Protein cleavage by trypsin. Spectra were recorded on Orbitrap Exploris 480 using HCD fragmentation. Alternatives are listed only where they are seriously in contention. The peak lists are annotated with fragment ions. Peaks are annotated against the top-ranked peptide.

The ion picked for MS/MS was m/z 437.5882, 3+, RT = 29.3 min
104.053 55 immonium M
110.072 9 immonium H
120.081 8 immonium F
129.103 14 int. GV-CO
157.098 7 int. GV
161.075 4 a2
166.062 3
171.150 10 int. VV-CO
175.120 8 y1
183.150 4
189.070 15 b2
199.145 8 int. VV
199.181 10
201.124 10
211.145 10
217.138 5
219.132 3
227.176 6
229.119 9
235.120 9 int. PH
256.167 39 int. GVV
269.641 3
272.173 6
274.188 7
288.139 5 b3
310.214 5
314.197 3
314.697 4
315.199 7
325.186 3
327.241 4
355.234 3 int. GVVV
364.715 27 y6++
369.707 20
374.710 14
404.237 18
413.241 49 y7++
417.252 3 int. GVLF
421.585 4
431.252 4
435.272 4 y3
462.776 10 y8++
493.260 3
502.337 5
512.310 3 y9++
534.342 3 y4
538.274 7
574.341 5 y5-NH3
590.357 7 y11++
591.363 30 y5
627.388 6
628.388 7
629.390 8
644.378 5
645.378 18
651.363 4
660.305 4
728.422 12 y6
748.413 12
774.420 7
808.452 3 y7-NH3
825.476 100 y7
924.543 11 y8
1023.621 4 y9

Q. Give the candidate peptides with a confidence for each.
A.
1) MGVVVPHGVLFR - 0.99
Further peaks fit a co-eluting peptide: VKDMADIILPLHEPR, charge 4, m/z 437.50; its peaks: y2 272.173, y4 538.274, y5 651.363, b6 660.305, y6 748.413